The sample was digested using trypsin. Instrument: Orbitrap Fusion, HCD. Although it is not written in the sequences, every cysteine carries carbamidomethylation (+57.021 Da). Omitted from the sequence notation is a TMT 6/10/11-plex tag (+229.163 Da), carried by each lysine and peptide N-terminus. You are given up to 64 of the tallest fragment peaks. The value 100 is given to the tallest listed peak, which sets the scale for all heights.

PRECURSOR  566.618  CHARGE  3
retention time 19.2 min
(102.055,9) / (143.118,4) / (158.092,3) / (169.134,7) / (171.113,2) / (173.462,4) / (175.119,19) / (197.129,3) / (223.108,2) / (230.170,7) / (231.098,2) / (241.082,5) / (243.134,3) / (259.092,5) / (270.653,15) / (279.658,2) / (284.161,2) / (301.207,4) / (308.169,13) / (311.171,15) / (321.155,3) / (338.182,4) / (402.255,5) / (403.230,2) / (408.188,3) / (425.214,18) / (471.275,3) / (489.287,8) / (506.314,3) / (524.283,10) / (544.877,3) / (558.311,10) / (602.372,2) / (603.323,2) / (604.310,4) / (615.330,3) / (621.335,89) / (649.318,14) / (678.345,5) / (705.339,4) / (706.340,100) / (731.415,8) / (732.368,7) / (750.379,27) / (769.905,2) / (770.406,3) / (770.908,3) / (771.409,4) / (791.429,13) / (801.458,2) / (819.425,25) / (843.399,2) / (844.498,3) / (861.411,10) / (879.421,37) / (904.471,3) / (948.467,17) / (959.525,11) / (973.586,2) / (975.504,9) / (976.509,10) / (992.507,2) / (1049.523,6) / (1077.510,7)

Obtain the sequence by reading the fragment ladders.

Charge 3+ and m/z 566.618 put the neutral mass of the precursor at 1696.832 Da.

Start at 19.018 (water plus a proton) and follow the y series from the C-terminus:
y1 175.119: +156.101 = R
y2 338.182: +163.063 = Y
y3 425.214: +87.032 = S
y4 524.283: +99.069 = V
y5 621.335: +97.052 = P
y6 750.379: +129.044 = E
y7 879.421: +129.042 = E
y8 992.507: +113.086 = L/I
y9 1049.523: +57.016 = G
The gap from the last y ion to the whole peptide (MH+) is 648.32, which corresponds to residues not identified by this step

b-ion ladder, read starting at the N-terminus, from a single proton (1.007):
b1 301.207: +300.200 = A with the terminal +229.16
b2 402.255: +101.048 = T
b3 489.287: +87.032 = S
b4 649.318: +160.031 = C(+57.02)
b5 706.340: +57.022 = G
b6 819.425: +113.085 = L/I
b7 948.467: +129.042 = E
b8 1077.510: +129.043 = E

Match = ATSCGLEEPVSYR, mass (calc.) = 1696.829 Da. Note that the steps do not separate L from I.

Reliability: almost certain
What each peak is: 102.055 immonium E, 143.118 internal GL-CO, 158.092 y1-NH3, 169.134 internal PV-CO, 171.113 internal GL, 175.119 y1, 197.129 internal PV, 230.170 cleaved tag, 231.098 internal EE-CO, 241.082 internal EE-H2O, 243.134 internal LE, 259.092 internal EE, 284.161 internal PVS, 301.207 b1, 311.171 y5²⁺, 321.155 y2-NH3, 338.182 y2, 402.255 b2, 408.188 y3-NH3, 425.214 y3, 471.275 b3-H2O, 489.287 b3, 524.283 y4, 603.323 y5-H2O, 604.310 y5-NH3, 621.335 y5, 649.318 b4, 678.345 a5, 706.340 b5, 732.368 y6-H2O, 750.379 y6, 791.429 a6, 819.425 b6, 861.411 y7-H2O, 879.421 y7, 948.467 b7, 992.507 y8, 1049.523 y9, 1077.510 b8